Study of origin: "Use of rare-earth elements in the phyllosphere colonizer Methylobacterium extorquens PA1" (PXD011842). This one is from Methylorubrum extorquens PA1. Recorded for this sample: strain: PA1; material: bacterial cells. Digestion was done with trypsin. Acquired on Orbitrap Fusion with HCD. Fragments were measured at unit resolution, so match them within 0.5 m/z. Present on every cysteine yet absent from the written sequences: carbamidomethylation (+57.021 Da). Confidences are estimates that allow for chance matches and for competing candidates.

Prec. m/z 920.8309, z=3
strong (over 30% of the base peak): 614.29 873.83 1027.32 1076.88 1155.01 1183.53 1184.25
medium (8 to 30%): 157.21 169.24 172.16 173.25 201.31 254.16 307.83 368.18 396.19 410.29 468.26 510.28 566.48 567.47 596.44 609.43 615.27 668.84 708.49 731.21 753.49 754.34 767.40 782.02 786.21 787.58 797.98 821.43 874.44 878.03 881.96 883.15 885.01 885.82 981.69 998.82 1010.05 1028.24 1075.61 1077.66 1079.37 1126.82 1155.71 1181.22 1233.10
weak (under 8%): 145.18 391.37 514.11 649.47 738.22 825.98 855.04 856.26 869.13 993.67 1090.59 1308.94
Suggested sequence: AAGPVGGVVGGAVGAATGTVGGVLGVDPDARR
Chance of being right: 0.90
Modifications: none | Matched intensity: 51% | From protein: Carboxylesterase (KEC54_12470, A0A1P8QUP8) | Location: 40-71 | Species: Methylorubrum extorquens | Observed mass: 2759.471 Da | Residues whose order the peaks leave open: G3-P4, G10-V13, G14-A15, A16-D27, P28-R32
Matched peaks:
y1-18	157.21
a3	172.16
y5^2	307.83
b5	396.19
b7	510.28
b16^2 or y5-18	596.44
b8	609.43
y5	614.29
y5 iso1	615.27
b9	708.49
y17^2	821.43
y30^3	873.83
y19^2	885.01
y9-17	981.69
y9 or y22^2	998.82
y23^2	1027.32
y24^2	1076.88
y26^2 or y11	1155.01
y27^2	1183.53
y28^2	1233.10